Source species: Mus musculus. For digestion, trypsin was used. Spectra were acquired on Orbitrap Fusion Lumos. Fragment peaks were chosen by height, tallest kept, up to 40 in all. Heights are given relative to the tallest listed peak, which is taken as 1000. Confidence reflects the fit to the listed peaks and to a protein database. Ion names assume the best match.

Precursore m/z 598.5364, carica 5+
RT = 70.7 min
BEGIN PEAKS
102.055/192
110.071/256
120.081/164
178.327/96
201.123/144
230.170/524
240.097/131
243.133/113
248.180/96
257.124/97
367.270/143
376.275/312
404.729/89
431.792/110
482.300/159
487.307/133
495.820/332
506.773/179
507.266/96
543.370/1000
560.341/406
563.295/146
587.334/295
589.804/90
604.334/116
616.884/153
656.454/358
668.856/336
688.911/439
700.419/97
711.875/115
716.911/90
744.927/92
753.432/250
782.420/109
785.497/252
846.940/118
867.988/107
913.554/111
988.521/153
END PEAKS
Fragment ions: y1 = 376.275, y2++ = 367.270, y3++ = 431.792, y4++ = 495.820, y5++ = 560.341, y6++ = 616.884, y8++ = 688.911, y9++ = 753.432, b2 = 543.370, b3 = 656.454, b4 = 785.497, b5 = 913.554, y4-NH3++ = 487.307, internal SL = 201.123, internal LE = 243.133, internal QQ = 257.124, immonium E = 102.055, cleaved tag = 230.170
Peptide call: [TMT6plex]-IK[Lactyl]LEQQVDDLEGSLEQEK[TMT6plex]K[TMT6plex] (leaning)
Observed mass: 2987.646 Da